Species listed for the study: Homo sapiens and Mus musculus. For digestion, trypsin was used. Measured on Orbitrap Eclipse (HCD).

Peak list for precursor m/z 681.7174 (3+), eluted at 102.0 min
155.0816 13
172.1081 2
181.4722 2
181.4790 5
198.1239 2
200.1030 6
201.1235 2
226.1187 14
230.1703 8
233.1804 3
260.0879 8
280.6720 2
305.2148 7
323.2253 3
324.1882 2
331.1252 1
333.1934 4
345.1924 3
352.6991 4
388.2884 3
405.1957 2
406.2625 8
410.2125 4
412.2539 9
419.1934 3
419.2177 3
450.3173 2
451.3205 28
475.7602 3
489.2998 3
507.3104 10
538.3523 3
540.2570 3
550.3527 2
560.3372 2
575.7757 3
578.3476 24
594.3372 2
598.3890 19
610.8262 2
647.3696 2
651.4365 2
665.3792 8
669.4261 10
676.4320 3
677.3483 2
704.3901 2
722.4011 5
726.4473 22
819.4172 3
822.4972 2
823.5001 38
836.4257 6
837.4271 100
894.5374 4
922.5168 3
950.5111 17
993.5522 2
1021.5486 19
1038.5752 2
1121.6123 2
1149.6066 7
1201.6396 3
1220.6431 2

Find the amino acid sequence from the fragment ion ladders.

Converting the precursor at m/z 681.7174 (3+) to neutral mass gives 2042.130 Da.

With water plus a proton (19.018) as the starting point, the y ladder from the C-terminus reads:
y1 451.3205: +432.3027 = K(+304.21)
y2 598.3890: +147.0685 = F
y3 669.4261: +71.0371 = A
y4 726.4473: +57.0212 = G
y5 823.5001: +97.0528 = P
y6 894.5374: +71.0373 = A
Step from the last y ion to MH+: 1148.60 = a gap, left open

b ions read from the N-terminal end; the starting point is a proton (1.007):
b1 406.2625: +405.2552 = T with the terminal +304.21
b2 507.3104: +101.0479 = T
b3 578.3476: +71.0372 = A
b4 665.3792: +87.0316 = S
b5 722.4011: +57.0219 = G
b6 837.4271: +115.0260 = D
b7 950.5111: +113.0840 = L/I
b8 1021.5486: +71.0375 = A
b9 1149.6066: +128.0580 = Q
b10 1220.6431: +71.0365 = A

The sequence assigned to this spectrum is (+304.21)-TTASGDLAQAPGAFK(+304.21), and its computed mass is 2042.129 Da. The mass differences alone cannot distinguish L from I.

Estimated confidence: very high
Fragment annotation: 155.0816 -> int(PG); 172.1081 -> int(AQ-CO); 200.1030 -> int(AQ); 226.1187 -> int(APG); 260.0879 -> int(SGD); 305.2148 -> tag ion; 331.1252 -> int(ASGD); 406.2625 -> b1; 412.2539 -> y5++; 451.3205 -> y1; 489.2998 -> b2-H2O; 507.3104 -> b2; 550.3527 -> a3; 560.3372 -> b3-H2O; 578.3476 -> b3; 598.3890 -> y2; 647.3696 -> b4-H2O; 665.3792 -> b4; 669.4261 -> y3; 704.3901 -> b5-H2O; 722.4011 -> b5; 726.4473 -> y4; 819.4172 -> b6-H2O; 823.5001 -> y5; 837.4271 -> b6; 894.5374 -> y6; 922.5168 -> a7; 950.5111 -> b7; 993.5522 -> a8; 1021.5486 -> b8; 1121.6123 -> a9; 1149.6066 -> b9; 1220.6431 -> b10